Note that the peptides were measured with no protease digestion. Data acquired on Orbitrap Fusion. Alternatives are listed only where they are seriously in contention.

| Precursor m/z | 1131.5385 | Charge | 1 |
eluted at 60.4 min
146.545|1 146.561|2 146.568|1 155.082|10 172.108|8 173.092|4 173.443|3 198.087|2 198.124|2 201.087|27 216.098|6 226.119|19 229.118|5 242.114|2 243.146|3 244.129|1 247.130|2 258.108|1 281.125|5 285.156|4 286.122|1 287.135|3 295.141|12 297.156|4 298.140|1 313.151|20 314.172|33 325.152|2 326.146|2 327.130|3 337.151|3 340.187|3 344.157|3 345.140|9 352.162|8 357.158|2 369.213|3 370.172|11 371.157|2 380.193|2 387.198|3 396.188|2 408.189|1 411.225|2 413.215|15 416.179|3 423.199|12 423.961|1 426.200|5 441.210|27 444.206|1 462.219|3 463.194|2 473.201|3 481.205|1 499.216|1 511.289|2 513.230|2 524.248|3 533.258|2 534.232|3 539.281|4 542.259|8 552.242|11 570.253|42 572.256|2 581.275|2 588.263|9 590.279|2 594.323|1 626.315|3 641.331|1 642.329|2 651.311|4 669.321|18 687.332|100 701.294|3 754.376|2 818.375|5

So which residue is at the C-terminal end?
Valine, written V.

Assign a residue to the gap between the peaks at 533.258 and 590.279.
The separation is 57.021, consistent with glycine (G) at residue mass 57.021.

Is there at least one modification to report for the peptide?
No modifications to list.

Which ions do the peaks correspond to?
mz,ion
247.130,y2
462.219,y5
533.258,y6
590.279,y7
687.332,y8
818.375,y9
201.087,b2
314.172,b3
542.259,b5
229.118,y2-H2O
669.321,y8-H2O
581.275,b6-H2O
173.092,a2
198.087,int. GAS-H2O
216.098,int. GAS
226.119,int. PGA
258.108,int. GAE
286.122,int. MPG
287.135,int. ASGA
313.151,int. PGAS
345.140,int. SGAE
357.158,int. MPGA
370.172,int. PGASG
441.210,int. PGASGA

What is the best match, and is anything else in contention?
AELMPGASGAEV
How sure: very strong, 99%